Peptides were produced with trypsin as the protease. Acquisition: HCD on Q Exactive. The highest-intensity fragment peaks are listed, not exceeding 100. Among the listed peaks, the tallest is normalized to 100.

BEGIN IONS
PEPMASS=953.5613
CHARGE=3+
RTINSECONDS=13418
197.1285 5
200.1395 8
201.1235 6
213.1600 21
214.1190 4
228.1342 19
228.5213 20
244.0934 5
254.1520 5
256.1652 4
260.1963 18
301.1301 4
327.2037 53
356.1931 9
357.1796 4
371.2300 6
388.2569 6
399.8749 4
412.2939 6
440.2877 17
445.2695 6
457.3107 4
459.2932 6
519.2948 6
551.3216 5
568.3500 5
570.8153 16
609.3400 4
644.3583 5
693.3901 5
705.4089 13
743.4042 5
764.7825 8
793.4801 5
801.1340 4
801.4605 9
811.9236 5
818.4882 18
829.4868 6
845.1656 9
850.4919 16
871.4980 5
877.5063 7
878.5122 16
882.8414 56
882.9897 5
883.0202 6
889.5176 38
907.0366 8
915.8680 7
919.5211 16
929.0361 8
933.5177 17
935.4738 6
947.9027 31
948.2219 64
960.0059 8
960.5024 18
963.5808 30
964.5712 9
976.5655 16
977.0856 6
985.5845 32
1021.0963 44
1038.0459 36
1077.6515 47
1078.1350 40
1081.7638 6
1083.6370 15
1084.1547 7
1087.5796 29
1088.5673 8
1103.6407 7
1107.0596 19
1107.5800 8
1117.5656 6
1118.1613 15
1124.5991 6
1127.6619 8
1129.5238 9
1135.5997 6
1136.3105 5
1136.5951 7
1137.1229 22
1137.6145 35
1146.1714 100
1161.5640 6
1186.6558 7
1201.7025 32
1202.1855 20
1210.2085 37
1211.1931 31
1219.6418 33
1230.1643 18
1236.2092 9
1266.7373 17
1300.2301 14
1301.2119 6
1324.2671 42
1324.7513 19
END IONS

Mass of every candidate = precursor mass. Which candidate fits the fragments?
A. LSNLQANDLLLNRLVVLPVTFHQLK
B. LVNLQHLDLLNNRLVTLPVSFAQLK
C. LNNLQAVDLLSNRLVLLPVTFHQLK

Choice B, LVNLQHLDLLNNRLVTLPVSFAQLK. Per candidate, the matched b and y ions number 5 for A, 29 for B and 6 for C.

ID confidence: near certain, 99%
Labelled peaks:
1146.1714  y20 2+
882.8414  y23 3+
327.2037  b3
1077.6515  y19 2+
1021.0963  y18 2+
889.5176  y8
1210.2085  y21 2+
985.5845  b17 2+
1201.7025  y21-NH3 2+
963.5808  y17 2+
213.1600  b2
228.1342  internal NL
818.4882  b7
260.1963  y2
1266.7373  y22 2+
933.5177  b8
440.2877  b4
878.5122  b15 2+
850.4919  y15 2+
976.5655  b17-H2O 2+
1083.6370  b19 2+
1118.1613  b20-H2O 2+
1300.2301  b23 2+
705.4089  b6
1236.2092  b22 2+
801.4605  b7-NH3
356.1931  internal NLQ
200.1395  internal NL-CO
929.0361  b16 2+
907.0366  y16 2+
915.8680  y24 3+
1103.6407  y10
371.2300  y3-NH3
445.2695  y8 2+
459.2932  y4
412.2939  a4
201.1235  internal VT
977.0856  b17-NH3 2+
388.2569  y3
871.4980  y8-H2O
197.1285  internal PV
551.3216  b5-NH3
568.3500  b5
793.4801  y14 2+
693.3901  y6
214.1190  internal VN